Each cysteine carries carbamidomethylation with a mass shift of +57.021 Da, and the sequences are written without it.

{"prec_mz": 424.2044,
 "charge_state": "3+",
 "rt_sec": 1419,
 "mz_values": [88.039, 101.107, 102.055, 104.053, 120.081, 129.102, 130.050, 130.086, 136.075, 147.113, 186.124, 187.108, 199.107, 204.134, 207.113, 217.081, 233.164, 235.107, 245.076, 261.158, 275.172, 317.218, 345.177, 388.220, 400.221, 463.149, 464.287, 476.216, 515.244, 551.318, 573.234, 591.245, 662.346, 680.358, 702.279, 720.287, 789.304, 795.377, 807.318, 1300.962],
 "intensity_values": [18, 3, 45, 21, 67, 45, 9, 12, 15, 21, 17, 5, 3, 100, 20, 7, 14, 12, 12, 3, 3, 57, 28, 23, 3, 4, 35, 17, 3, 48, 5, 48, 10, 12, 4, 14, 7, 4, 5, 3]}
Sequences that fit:
- KTDMDESFIGK	very high
PTMs: none
Formula: C54H87N13O20S
Calculated monoisotopic mass: 1269.5911 Da
Precursor error: +0.2 ppm
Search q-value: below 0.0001
Neutral mass: 1269.591 Da
Assignments: 88.039 immonium D, 101.107 a1, 102.055 immonium E, 104.053 immonium M, 120.081 immonium F, 129.102 y1-H2O, 130.086 y1-NH3, 147.113 y1, 186.124 y2-H2O, 187.108 y2-NH3, 204.134 y2, 207.113 int(SF-CO), 217.081 int(TD), 233.164 int(FI-CO), 235.107 int(SF), 245.076 int(DE), 261.158 int(FI), 317.218 y3, 345.177 b3, 463.149 int(TDMD), 464.287 y4, 476.216 b4, 551.318 y5, 573.234 b5-H2O, 591.245 b5, 662.346 y6-H2O, 680.358 y6, 702.279 b6-H2O, 720.287 b6, 789.304 b7-H2O, 807.318 b7

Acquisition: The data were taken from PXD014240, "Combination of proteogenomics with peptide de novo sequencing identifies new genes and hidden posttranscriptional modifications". In terms of species, the sample is from Sordaria macrospora. Sample conditions: strain: R19027 (wild type); genotype: wild type; genome: PRJNA391581; material: mycelium; time: 7 days; medium: BMM liquid medium; method: trypsin digestion, pH 8. For digestion, trypsin was used.